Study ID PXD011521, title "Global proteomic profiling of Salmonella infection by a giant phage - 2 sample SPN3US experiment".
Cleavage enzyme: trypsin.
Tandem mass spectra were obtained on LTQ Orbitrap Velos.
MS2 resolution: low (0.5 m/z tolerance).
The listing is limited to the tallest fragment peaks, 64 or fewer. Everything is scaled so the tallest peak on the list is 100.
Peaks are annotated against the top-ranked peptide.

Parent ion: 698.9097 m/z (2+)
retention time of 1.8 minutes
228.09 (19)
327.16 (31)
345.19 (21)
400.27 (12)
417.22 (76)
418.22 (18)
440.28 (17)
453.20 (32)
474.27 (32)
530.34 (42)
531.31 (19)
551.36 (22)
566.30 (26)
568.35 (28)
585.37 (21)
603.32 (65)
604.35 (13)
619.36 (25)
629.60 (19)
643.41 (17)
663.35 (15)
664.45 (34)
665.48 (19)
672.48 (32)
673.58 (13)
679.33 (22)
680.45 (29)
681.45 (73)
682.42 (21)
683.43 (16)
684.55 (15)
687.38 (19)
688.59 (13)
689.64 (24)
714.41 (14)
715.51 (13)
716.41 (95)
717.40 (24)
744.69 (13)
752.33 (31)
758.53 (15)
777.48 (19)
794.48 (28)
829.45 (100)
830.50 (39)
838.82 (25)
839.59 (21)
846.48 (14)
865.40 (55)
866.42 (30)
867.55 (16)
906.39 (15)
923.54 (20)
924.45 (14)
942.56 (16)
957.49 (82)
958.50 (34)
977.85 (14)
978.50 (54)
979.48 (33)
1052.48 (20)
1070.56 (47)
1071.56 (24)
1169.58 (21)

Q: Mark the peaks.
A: b2 (228.09) | b3 (327.16) | y3 (345.19) | b4 (440.28) | y4 (474.27) | b5-NH3 (551.36) | b5 (568.35) | y10 2+ or y5-H2O (585.37) | y5 (603.32) | y5 iso1 (604.35) | b6-H2O (663.35) | b6 (681.45) | b6 iso1 (682.42) | y6 (716.41) | y6 iso1 (717.40) | b7-NH3 (777.48) | b7 (794.48) | y7 (829.45) | y7 iso1 (830.50) | b8 (923.54) | b8 iso1 (924.45) | y8 (957.49) | y8 iso1 (958.50) | y9 (1070.56) | y9 iso1 (1071.56) | y10 (1169.58)

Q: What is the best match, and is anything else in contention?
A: LNVLQIIEEGLR
Est. probability: 0.99

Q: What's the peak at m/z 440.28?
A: The peak at m/z 440.28 comes from b4, that is, the first 4 residues (LNVL), charge 1+.

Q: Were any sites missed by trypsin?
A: No missed sites.

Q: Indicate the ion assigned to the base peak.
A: m/z 829.45: y7, the last 7 residues (IIEEGLR), charge 1+.

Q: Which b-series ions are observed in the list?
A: b2, b3, b4, b5, b6, b7 and b8.